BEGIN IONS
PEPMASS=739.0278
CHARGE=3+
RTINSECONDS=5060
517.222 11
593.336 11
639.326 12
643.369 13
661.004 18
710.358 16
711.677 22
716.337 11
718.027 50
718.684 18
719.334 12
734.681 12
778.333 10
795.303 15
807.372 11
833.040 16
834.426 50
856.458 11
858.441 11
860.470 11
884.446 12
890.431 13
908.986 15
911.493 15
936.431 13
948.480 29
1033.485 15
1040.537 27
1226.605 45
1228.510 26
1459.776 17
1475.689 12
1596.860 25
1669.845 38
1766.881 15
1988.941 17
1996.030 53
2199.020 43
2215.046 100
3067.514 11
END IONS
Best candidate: M[Oxidation]ATEVAADALGEEW[Trp->Kynurenin]KGYVVR
Estimated confidence: 40%
Interpreted peaks: y5 at 593.336; y15²⁺ at 834.426; y7 at 911.493; y17²⁺ at 948.480; y8 at 1040.537; y10 at 1226.605; y16 at 1766.881; prec at 2215.046

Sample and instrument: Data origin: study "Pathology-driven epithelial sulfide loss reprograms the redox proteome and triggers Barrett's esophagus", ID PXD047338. This sample is of Homo sapiens origin. The sample: material: esophageal biopsy. The digest was prepared with trypsin. Measured on timsTOF Pro 2.